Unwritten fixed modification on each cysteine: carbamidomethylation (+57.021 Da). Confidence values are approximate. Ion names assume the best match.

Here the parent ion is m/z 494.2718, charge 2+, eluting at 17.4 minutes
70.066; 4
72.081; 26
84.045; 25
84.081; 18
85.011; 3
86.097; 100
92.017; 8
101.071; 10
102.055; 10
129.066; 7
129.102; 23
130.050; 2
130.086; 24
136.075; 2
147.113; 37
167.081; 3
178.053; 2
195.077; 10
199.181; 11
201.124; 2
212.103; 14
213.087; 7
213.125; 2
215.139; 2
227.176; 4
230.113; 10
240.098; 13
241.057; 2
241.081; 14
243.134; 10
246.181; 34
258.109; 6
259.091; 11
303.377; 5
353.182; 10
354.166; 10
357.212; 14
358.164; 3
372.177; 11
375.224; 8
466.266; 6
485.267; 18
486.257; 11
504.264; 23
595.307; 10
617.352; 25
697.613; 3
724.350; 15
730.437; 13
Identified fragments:
147.113: y1 +K
246.181: y2 +V
375.224: y3 +E
504.264: y4 +E
617.352: y5 +L
730.437: y6 +L
258.109: b2 +QE
129.102: y1-H2O
130.086: y1-NH3
357.212: y3-H2O
486.257: y4-H2O
240.098: b2-H2O
241.081: b2-NH3
353.182: b3-H2O
354.166: b3-NH3
466.266: b4-H2O
595.307: b5-H2O
724.350: b6-H2O
101.071: a1
230.113: a2
485.267: prec-H2O++
199.181: int(LL-CO)
215.139: int(EL-CO)
227.176: int(LL)
243.134: int(EL)
259.091: int(EE)
358.164: int(EEV)
372.177: int(LEE)
72.081: immonium V
84.045: immonium E-H2O
84.081: immonium K-NH3
86.097: immonium L/I
102.055: immonium E
Sequence: QELLEEVK (99%)
Formula: C43H74N10O16
Monoisotopic mass: 986.5284 Da
Precursor mass error: +0.6 ppm
Cleavages seen: 6 of 7
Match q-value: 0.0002
Protein: Vasodilator-stimulated phosphoprotein (VASP, P50552)
Protein positions: 349-356
Protein's organism: Homo sapiens
Residues whose order the peaks leave open: Q1-E2

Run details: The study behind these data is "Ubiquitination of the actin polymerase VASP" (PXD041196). Organism of origin: Homo sapiens. The study maps ubiquitination sites on the actin polymerase VASP. Myc-tagged human VASP was expressed in HEK293 cells treated with the proteasome inhibitor MG-132, immunoprecipitated, gel-purified and digested with ArgC or trypsin to identify ubiquitinated lysines. Conditions of this sample: strain: HEK293; material: immunoprecipitated Myc-VASP gel band; genotype: overexpression of Myc-tagged human VASP; treatment: MG-132; dose: 10 µM; time: 1 h; extract: Myc immunoprecipitation. Protease: trypsin. The peptide ions were fragmented by HCD; the mass spectrometer was Q Exactive HF.